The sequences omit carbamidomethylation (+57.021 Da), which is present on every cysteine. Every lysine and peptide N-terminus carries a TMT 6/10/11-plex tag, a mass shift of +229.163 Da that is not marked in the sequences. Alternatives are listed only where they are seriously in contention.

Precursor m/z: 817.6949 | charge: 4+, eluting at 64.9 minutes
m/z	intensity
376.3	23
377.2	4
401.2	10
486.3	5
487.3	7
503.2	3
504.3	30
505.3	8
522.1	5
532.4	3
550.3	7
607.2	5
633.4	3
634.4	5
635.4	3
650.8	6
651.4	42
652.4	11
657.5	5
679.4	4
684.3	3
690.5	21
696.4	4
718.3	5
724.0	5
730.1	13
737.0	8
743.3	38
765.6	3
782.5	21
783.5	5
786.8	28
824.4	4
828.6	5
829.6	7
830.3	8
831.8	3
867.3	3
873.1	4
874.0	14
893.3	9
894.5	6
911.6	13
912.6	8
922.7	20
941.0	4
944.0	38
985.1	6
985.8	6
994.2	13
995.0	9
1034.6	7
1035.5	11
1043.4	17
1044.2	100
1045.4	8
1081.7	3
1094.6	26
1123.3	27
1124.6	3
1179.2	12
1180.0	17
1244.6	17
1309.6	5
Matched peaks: 376.3 = y1; 504.3 = y2; 651.4 = y3; 782.5 = y4; 911.6 = y5; 828.6 = b14²⁺; 893.3 = b15²⁺; 944.0 = b16²⁺; 994.2 = b17²⁺; 1043.4 = b18²⁺; 1179.2 = b21²⁺; 486.3 = y2-H2O; 634.4 = y3-NH3; 985.1 = b17-H2O²⁺; 1034.6 = b18-H2O²⁺; 377.2 = y1 isotope; 505.3 = y2 isotope; 652.4 = y3 isotope; 783.5 = y4 isotope; 912.6 = y5 isotope
Possible sequences:
  VGESVEIVGLGETRETTVTGIEMFQK [0.99]
Calculated monoisotopic mass: 3266.7474 Da; Precursor mass error: +0.9 ppm; Bond coverage: 10 of 25; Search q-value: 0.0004; Taxon: Pelagomonas calceolata; Measured neutral mass: 3266.750 Da; Residues whose order the peaks leave open: V1-R14, T19-I21

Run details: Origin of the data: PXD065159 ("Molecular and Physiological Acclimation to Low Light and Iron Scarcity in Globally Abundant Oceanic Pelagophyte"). The sample derives from Pelagomonas calceolata. Cell pellets lysed, proteins reduced, alkylated, trypsin digested, C18 desalted, TMT10plex labelled with pooled reference channels, five sets fractionated by high-pH C18 and analysed on an LTQ Orbitrap Velos. Recorded for this sample: strain: CCMP1756; material: cells; medium: Aquil synthetic seawater; mixed conditions: iron replete, deplete and resupply at high and low light, day and night, plus pooled reference; fraction: 9. Proteins were digested with trypsin. The instrument was LTQ Orbitrap Velos, and the fragmentation method was CID. Fragment tolerance: 0.5 m/z.